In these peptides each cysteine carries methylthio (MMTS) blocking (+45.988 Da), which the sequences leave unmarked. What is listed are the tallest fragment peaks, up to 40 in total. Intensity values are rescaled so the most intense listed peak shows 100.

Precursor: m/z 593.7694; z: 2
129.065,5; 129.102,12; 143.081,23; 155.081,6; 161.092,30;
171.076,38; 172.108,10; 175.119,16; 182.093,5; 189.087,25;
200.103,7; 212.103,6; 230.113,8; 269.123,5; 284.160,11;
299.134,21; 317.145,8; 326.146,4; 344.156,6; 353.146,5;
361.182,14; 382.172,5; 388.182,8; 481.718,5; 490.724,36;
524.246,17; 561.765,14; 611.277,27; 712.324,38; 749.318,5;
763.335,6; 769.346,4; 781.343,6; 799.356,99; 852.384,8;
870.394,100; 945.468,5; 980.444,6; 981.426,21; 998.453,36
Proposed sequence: STQASTSYGER 0.99
PTMs: none
Molecular formula: C47H75N15O21
Theoretical neutral mass: 1185.5262 Da
Error: -1.6 ppm
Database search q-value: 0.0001
Source protein: Mitochondrial carrier protein (AXG93_2891s1300, A0A176WNQ9)
Protein positions: 18-28
Species: Marchantia polymorpha
Observed mass: 1185.524 Da
Residues the ladder does not order: S1-T2, G9-E10
Fragment ions: 175.119: y1; 361.182: y3; 524.246: y4; 611.277: y5; 712.324: y6; 799.356: y7; 870.394: y8; 998.453: y9; 189.087: b2; 317.145: b3; 388.182: b4; 344.156: y3-NH3; 781.343: y7-H2O; 852.384: y8-H2O; 980.444: y9-H2O; 981.426: y9-NH3; 490.724: y9-H2O 2+; 171.076: b2-H2O; 299.134: b3-H2O; 161.092: a2; 172.108: internal-QA-CO; 200.103: internal-QA; 212.103: internal-TQ-H2O; 230.113: internal-TQ

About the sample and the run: Source organism: Marchantia polymorpha. Digestion: trypsin. Acquisition details: instrument Orbitrap Exploris 480, fragmentation HCD.